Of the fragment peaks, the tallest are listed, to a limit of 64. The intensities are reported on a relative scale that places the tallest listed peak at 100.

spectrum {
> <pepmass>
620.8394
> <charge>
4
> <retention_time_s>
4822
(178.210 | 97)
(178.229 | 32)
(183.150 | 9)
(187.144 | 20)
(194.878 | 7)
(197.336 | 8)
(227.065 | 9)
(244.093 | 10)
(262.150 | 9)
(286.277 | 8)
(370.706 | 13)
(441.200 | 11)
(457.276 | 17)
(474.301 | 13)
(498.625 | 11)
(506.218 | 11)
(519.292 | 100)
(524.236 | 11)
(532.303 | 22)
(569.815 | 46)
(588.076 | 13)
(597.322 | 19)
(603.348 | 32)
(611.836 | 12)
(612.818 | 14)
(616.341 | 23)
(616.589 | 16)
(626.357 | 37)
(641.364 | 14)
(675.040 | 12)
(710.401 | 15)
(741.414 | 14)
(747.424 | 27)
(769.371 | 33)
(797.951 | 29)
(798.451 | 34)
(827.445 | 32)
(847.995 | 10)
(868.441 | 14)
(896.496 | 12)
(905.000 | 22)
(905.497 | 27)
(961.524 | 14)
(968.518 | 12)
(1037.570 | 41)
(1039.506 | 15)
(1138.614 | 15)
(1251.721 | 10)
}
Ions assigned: 262.150 = y2, 474.301 = y4, 603.348 = y5, 370.706 = y6++, 827.445 = y7, 1037.570 = y9, 519.292 = y9++, 1138.614 = y10, 569.815 = y10++, 1251.721 = y11, 626.357 = y11++, 747.424 = y12++, 498.625 = y12+++, 797.951 = y13++, 532.303 = y13+++, 905.000 = y15++, 961.524 = y16++, 641.364 = y16+++, 675.040 = y17+++, 244.093 = b2, 457.276 = y4-NH3, 896.496 = y15-NH3++, 227.065 = b2-NH3, 441.200 = b4-NH3, 769.371 = b7-H2O, 868.441 = b8-H2O, 616.341 = parent-H2O++++, 616.589 = parent-NH3++++, 798.451 = y13++ iso1, 905.497 = y15++ iso1
Candidate: QDLTTLDVTK[GG]LTPLSHEVISR
Estimated confidence: very high, 99%
Calculated monoisotopic mass: 2479.3282 Da
Precursor mass error: +0.1 ppm
Neutral mass: 2479.328 Da
Residues the ladder does not order: Q1-D2, L3-T4, D7-V8, P13-L14, V18-I19, S20-R21

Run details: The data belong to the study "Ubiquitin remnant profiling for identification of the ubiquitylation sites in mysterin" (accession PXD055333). Sample: Homo sapiens. Experimental condition: strain: HEK293T; material: cells; genotype: mysterin RING finger mutant (H4014N) overexpression; extract: K-ε-GG ubiquitin remnant peptide enrichment. Proteolysis: trypsin. Instrument: Orbitrap Fusion Lumos (fragmentation by HCD).